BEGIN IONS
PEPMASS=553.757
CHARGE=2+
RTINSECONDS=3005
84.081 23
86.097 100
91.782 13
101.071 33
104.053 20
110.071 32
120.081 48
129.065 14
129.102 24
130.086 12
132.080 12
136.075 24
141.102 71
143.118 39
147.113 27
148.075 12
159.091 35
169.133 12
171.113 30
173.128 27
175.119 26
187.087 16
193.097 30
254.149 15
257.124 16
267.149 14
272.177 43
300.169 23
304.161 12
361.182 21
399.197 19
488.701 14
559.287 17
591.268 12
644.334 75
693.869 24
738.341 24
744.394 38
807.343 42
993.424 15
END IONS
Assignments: 147.113 [y1], 399.197 [y3], 807.343 [y6], 993.424 [y7], 300.169 [b2], 129.102 [y1-H2O], 130.086 [y1-NH3], 488.701 [y7-NH3 2+], 272.177 [a2], 84.081 [imm(K-NH3)], 86.097 [imm(L/I)], 110.071 [imm(H)], 120.081 [imm(F)], 159.091 [imm(W)]
Interpretation: LWC(+57.02)TFHDK, probability 0.99
PTMs: carbamidomethylation on C3
Matched intensity: 41%
Protein match: Aldo-keto reductase family 1 member B1 (Akr1b1, P45376)
Observed mass: 1105.499 Da
Order not fixed by the main ion series: C3-F5, H6-D7

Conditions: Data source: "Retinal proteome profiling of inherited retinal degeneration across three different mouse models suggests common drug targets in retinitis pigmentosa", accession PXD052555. Source organism: Mus musculus. Experimental condition: material: retina; genotype: Pde6b rd10 homozygous; health: retinitis pigmentosa model; time: postnatal day 38; setting: dark rearing to postnatal day 28, then cyclic light rearing for 9 days; sex: male. The digestion used trypsin. Instrument: Q Exactive (fragmentation by HCD).